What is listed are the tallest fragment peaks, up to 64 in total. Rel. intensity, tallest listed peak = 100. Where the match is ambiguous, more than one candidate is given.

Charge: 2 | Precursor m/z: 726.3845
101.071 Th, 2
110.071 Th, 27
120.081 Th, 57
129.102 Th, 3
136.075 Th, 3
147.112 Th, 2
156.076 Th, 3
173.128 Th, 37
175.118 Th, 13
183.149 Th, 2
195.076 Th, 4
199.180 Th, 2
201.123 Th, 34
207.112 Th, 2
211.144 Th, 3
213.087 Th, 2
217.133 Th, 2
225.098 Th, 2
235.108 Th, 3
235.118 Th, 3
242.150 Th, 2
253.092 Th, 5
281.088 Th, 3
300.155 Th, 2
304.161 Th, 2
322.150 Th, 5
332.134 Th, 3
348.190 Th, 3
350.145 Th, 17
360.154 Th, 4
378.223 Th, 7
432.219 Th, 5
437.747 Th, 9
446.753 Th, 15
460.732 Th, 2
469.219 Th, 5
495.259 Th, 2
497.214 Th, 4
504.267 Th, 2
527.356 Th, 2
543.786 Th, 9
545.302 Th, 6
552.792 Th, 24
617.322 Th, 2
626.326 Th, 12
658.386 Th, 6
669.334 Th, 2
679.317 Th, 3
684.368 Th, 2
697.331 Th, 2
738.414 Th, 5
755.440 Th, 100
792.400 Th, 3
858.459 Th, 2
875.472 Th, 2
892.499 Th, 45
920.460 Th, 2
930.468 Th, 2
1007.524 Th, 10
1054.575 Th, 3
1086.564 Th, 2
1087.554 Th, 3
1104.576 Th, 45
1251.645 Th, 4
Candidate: SLFPDHPLLQER [very high]
PTMs: none
Formula: C66H102N18O19
Intensity explained: 90%
Bond coverage: 10 of 11
Source protein: 6-phosphogluconolactonase (PGLS, O95336)
Residues: 157-168
Protein's organism: Homo sapiens
Precursor neutral mass: 1450.754 Da
Order not shown by the fragments: S1-L2
Labelled peaks: Q immonium = 101.071; H immonium = 110.071; F immonium = 120.081; a2 = 173.128; y1 = 175.118; int(PL-CO) = 183.149; b2 = 201.123; int(PL) = 211.144; int(PD) = 213.087; int(DH-CO) = 225.098; int(HP) = 235.118; int(LQ) = 242.150; int(DH) = 253.092; y2 = 304.161; b3 = 348.190; int(PDH) = 350.145; int(FPD) = 360.154; y6++ = 378.223; y3 = 432.219; y7-H2O++ = 437.747; y7++ = 446.753; y8-H2O++ = 495.259; int(FPDH) = 497.214; y8++ = 504.267; y9-H2O++ = 543.786; y4 = 545.302; y9++ = 552.792; y10-H2O++ = 617.322; y10++ = 626.326; y5 = 658.386; a6 = 669.334; b6-H2O = 679.317; b6 = 697.331; y6-NH3 = 738.414; y6 = 755.440; y7-NH3 = 875.472; y7 = 892.499; y8 = 1007.524; y9-H2O = 1086.564; y9-NH3 = 1087.554; y9 = 1104.576; y10 = 1251.645

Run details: Sample origin: Homo sapiens. Sample conditions: clinical group: histologically normal; time: adult; material: liver; extract: basic reversed-phase peptide fractionation; method: basic reversed-phase fractionation, LTQ Orbitrap Velos; fraction: 18. Fragmentation technique: HCD.